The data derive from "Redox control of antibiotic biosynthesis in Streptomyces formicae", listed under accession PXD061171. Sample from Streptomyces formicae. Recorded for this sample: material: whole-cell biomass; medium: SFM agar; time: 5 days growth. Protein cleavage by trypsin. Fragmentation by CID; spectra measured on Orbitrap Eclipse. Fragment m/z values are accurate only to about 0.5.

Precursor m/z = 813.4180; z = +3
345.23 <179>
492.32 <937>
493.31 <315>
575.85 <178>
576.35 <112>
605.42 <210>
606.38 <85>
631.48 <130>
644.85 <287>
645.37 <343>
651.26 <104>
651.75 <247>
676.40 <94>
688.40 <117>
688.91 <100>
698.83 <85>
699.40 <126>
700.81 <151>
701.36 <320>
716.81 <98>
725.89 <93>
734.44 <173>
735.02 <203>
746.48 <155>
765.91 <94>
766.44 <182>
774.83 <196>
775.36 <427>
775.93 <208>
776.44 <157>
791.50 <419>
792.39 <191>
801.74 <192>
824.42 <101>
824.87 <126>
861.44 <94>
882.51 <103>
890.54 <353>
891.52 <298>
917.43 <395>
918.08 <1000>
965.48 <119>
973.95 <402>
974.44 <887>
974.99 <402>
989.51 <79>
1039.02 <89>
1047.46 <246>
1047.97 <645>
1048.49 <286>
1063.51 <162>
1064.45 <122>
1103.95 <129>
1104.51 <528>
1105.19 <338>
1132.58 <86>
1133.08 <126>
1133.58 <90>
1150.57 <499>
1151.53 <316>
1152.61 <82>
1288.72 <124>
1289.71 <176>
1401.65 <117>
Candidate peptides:
  (+304.21)-LNVDDSDSPSDVVDALFLGR (confidence 0.99)
PTMs: a TMTpro tag on the N-terminus
Intensity explained: 50%
Backbone bonds with an ion: 13 of 19
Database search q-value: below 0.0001
Neutral mass: 2437.232 Da
Order not fixed by the main ion series: L1-V3, S6-D7, P9-D11, G19-R20
Peak labels: 345.23 is y3, 492.32 is y4, 493.31 is y4+i, 605.42 is y5, 606.38 is y5+i, 631.48 is b3, 644.85 is y12(2+), 676.40 is y6, 688.40 is y13(2+), 746.48 is b4, 765.91 is b12-H2O(2+), 775.36 is b12(2+), 791.50 is y7, 792.39 is y7+i, 824.42 is b13(2+), 861.44 is b5, 890.54 is y8, 917.43 is b15(2+), 974.44 is b16(2+), 989.51 is y9, 1047.97 is b17(2+), 1063.51 is b7, 1064.45 is b7+i, 1103.95 is b18(2+), 1132.58 is b8-H2O or b19(2+), 1133.58 is b8-NH3, 1150.57 is b8, 1151.53 is b8+i, 1288.72 is y12